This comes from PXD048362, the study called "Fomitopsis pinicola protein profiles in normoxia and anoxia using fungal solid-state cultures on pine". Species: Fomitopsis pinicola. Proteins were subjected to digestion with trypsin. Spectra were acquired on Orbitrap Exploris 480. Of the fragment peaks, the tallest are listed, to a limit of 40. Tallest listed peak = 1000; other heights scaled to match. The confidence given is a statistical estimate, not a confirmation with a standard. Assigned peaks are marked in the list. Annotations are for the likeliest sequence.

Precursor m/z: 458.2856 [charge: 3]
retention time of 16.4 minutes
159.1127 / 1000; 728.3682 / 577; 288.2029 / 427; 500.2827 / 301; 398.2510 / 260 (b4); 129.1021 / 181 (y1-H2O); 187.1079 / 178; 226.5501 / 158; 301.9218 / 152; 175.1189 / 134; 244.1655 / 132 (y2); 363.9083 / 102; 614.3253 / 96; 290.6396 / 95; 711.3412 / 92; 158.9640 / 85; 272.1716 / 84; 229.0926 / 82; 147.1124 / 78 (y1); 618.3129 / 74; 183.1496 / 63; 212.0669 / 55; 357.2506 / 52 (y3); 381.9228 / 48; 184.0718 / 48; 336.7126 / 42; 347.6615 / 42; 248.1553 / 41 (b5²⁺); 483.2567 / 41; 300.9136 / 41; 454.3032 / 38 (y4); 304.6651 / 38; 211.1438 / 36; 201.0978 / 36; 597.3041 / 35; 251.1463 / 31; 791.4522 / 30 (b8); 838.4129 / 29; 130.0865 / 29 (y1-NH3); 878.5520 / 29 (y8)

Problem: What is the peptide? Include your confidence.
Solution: RIAGPPQAKPIPK 99%

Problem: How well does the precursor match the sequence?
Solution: Calculated m/z 458.2856 implies an error of -0.1 ppm.